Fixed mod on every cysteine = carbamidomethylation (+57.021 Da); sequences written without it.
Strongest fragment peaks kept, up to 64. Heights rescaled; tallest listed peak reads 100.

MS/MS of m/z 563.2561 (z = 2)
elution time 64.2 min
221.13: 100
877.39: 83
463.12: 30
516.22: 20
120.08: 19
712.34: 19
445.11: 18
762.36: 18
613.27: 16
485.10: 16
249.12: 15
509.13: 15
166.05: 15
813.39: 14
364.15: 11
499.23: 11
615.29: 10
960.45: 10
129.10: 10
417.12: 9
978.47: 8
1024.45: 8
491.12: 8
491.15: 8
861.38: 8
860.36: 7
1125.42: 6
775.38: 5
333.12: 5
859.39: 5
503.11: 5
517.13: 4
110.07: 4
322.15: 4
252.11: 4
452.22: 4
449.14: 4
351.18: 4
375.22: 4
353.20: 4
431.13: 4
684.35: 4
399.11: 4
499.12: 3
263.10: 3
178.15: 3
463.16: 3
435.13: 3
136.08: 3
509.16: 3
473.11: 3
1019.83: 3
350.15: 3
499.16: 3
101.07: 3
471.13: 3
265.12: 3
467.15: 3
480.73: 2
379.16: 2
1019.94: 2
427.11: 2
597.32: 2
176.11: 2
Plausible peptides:
- TFDFVHNVM[Oxidation], probability 0.99
Chemical formula: C51H72N12O15S | Monoisotopic mass: 1124.4961 Da | Precursor error: +1.4 ppm | Explained intensity: 59% | Bonds covered: 8 of 8 | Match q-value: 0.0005 | From protein: Transcription termination factor 3, mitochondrial (MTERF3, Q96E29) | Residues: 333-341 | Organism: Homo sapiens | Measured neutral mass: 1124.498 Da | Residues the ladder does not order: none
Annotated peaks: 166.05 = y1+ +M[Oxidation], 265.12 = y2+ +V, 379.16 = y3+ +N, 516.22 = y4+ +H, 615.29 = y5+ +V, 762.36 = y6+ +F, 877.39 = y7+ +D, 1024.45 = y8+ +F, 249.12 = b2+ +TF, 364.15 = b3+ +D, 861.38 = b7+, 960.45 = b8+ +V, 480.73 = b8++, 452.22 = y4-CH4SO+, 813.39 = y7-CH4SO+, 860.36 = y7-NH3+, 221.13 = a2+, 252.11 = internal HN, 263.10 = internal FD, 351.18 = internal VHN, 499.23 = internal DFVH, 110.07 = H immonium, 120.08 = F immonium

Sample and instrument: The sample derives from Homo sapiens. Experimental condition: strain: Jurkat; material: cells; health: T-cell acute lymphoblastic leukemia; treatment: lysis with Triton X-100; dose: 0.113% (w/v); detergent concentration: high relative to critical micelle concentration; extract: HLA class I immunoprecipitation (W6/32); fraction: pooled odd fractions. Protease: none. For these measurements the instrument was Orbitrap Fusion Lumos.